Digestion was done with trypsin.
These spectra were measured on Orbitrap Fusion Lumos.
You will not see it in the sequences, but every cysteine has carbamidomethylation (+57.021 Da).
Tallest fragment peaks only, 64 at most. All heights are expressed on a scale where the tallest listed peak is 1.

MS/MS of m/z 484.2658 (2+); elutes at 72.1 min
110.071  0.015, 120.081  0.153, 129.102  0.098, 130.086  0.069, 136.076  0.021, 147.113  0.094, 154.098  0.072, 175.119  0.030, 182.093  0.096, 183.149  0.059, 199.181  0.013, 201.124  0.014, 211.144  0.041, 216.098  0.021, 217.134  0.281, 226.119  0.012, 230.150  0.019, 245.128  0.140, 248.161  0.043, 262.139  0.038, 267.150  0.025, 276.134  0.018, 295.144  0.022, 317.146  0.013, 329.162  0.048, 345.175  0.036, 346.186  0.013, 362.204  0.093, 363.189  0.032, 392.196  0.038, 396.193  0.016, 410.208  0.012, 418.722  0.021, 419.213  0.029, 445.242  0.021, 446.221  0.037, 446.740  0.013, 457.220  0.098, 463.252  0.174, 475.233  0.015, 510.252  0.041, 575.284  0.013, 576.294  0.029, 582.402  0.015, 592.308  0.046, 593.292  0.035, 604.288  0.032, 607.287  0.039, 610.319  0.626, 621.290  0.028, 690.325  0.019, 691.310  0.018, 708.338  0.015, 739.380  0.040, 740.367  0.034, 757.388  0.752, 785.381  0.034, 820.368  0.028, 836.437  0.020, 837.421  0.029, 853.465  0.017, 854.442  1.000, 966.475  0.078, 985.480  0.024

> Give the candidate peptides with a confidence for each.
#1 IPFFTNTK (almost certain)

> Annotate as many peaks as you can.
854.442 y(7), 757.388 y(6), 610.319 y(5), 217.134 PF-CO internal, 463.252 y(4), 120.081 imm(F), 245.128 PF internal, 129.102 y(1)-H2O, 147.113 y(1), 362.204 y(3), 130.086 y(1)-NH3, 183.149 a(2), 592.308 y(5)-H2O, 248.161 y(2), 211.144 b(2), 739.380 y(6)-H2O, 607.287 PFFTN internal, 392.196 PFF internal, 446.221 y(4)-NH3, 345.175 y(3)-NH3, 593.292 y(5)-NH3, 740.367 y(6)-NH3, 419.213 y(7)-NH3 2+, 837.421 y(7)-NH3, 267.150 FF-CO internal, 295.144 FF internal, 418.722 y(7)-H2O 2+, 216.098 TN internal, 445.242 y(4)-H2O, 836.437 y(7)-H2O, 230.150 y(2)-H2O, 396.193 FFT internal, 708.338 PFFTNT internal, 317.146 TNT internal